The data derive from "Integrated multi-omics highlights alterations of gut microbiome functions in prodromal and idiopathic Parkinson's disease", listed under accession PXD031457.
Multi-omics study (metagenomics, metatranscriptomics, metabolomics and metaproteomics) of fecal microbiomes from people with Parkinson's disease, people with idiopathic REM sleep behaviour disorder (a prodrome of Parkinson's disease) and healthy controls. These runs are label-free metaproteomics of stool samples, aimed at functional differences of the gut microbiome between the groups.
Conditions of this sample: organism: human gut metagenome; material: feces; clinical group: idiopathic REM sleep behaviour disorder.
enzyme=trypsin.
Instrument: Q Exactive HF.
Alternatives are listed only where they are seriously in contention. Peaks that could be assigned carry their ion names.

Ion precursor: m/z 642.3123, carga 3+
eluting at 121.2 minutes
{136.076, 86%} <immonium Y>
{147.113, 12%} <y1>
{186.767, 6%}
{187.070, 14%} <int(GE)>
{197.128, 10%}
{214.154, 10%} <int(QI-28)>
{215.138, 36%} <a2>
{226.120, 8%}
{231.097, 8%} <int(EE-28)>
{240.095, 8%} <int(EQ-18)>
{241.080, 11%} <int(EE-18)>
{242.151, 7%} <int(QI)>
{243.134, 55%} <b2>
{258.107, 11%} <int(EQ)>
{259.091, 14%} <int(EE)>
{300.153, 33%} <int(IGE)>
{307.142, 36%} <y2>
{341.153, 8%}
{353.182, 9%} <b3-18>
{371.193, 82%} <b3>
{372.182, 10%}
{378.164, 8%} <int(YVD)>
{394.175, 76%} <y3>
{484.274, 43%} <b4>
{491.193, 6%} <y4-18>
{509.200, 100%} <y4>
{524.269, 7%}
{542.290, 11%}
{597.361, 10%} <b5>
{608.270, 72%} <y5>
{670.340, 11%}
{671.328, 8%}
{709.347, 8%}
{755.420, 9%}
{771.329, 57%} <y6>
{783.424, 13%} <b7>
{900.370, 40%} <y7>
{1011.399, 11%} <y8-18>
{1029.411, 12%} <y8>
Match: IEQIIGEIEEYVDSC[+57.0215]K [very high, 99%]
Modified residues: carbamidomethylation on C15; Elemental formula: C83H133N19O31S; Monoisotopic mass: 1923.9136 Da; Error: +0.8 ppm; Matched intensity: 90%; Backbone bonds with an ion: 13 of 15; Neutral mass: 1923.915 Da; Residues whose order the peaks leave open: I1-E2, G6-E7